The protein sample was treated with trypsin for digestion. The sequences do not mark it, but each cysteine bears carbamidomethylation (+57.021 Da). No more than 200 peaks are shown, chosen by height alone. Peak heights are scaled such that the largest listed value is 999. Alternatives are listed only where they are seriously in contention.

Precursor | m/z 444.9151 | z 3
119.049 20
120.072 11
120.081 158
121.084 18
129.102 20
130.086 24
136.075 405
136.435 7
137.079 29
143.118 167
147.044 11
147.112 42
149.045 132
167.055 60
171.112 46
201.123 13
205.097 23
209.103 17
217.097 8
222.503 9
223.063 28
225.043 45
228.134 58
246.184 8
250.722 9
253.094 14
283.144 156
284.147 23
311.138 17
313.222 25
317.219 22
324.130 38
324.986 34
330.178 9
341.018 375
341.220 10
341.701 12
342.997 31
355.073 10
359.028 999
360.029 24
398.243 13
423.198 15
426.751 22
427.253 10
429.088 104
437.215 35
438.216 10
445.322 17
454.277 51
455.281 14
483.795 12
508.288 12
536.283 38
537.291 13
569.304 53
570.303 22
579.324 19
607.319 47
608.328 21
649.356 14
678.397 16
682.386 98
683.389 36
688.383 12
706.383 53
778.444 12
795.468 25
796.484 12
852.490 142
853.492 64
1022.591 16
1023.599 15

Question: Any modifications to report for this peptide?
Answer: None.

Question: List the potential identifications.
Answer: YFGLGLLDHAVK (secure)

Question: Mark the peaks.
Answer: y1 147.112, y2 246.184, y3 317.219, y4 454.277, y5 569.304, y6 682.386, y6(2+) 341.701, y7 795.468, y7(2+) 398.243, y8 852.490, y8(2+) 426.751, y10 1022.591, b2 311.138, y1-H2O 129.102, y1-NH3 130.086, y7-NH3 778.444, a2 283.144, int GLG 228.134, int DHA 324.130, int GLGL 341.220, int DHAV 423.198, int LDHA 437.215, immonium F 120.081, immonium Y 136.075, immonium F+i 121.084, immonium Y+i 137.079, a2+i 284.147, y8(2+)+i 427.253, int LDHA+i 438.216, y4+i 455.281, y5+i 570.303, y6+i 683.389, y8+i 853.492, y10+i 1023.599

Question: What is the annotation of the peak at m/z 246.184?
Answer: m/z 246.184 corresponds to y2, i.e. the last 2 residues (VK), charge 1+.

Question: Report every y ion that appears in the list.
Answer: y1, y2, y3, y4, y5, y6, y7, y8 and y10.